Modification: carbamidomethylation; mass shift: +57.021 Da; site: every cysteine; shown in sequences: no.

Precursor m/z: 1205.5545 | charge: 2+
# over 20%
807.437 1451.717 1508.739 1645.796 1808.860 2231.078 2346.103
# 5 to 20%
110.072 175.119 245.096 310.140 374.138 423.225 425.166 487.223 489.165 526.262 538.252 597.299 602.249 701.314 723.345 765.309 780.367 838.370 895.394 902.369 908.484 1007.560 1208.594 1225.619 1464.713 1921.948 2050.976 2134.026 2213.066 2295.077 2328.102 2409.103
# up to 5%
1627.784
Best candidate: DPM(ox)ELYHGPEW(diox)VTPLATSYR [fairly high, 85%] or anything else [very low, 15%]
Mods: oxidation on M3 and dioxidation on W11; Formula: C108H156N26O35S; Cleavages seen: 14 of 19; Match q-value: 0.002; Observed mass: 2409.094 Da; Order not fixed by the main ion series: P2-M3, P9-E10, P14-L15, T17-Y19
Assignments: 110.07 -> immonium H; 175.12 -> y_1; 245.10 -> internal-PM(ox); 374.14 -> internal-PM(ox)E; 425.17 -> b_4-64; 487.22 -> internal-PM(ox)EL; 489.17 -> b_4; 526.26 -> y_4; 538.25 -> b_5-64; 597.30 -> y_5; 602.25 -> b_5; 701.31 -> b_6-64; 765.31 -> b_6; 807.44 -> y_7; 838.37 -> b_7-64; 895.39 -> b_8-64; 902.37 -> b_7; 908.48 -> y_8; 1007.56 -> y_9; 1208.59 -> y_10-17; 1225.62 -> y_10; 1451.72 -> y_12; 1508.74 -> y_13; 1627.78 -> y_14-18; 1645.80 -> y_14; 1808.86 -> y_15; 1921.95 -> y_16; 2050.98 -> y_17; 2134.03 -> y_18-64; 2231.08 -> y_19-64; 2295.08 -> y_19

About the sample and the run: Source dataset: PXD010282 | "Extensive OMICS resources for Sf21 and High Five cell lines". Organisms in this study: Spodoptera frugiperda and Trichoplusia ni. Conditions of this sample: strain: Sf21; material: cells; extract: tryptic peptides, high pH reversed-phase prefractionated; method: MaxQuant Andromeda peak list, HCD FTMS. Proteolysis was carried out with trypsin. Peaks come from MaxQuant's processed lists, in which most multiply charged fragments are given as 1+.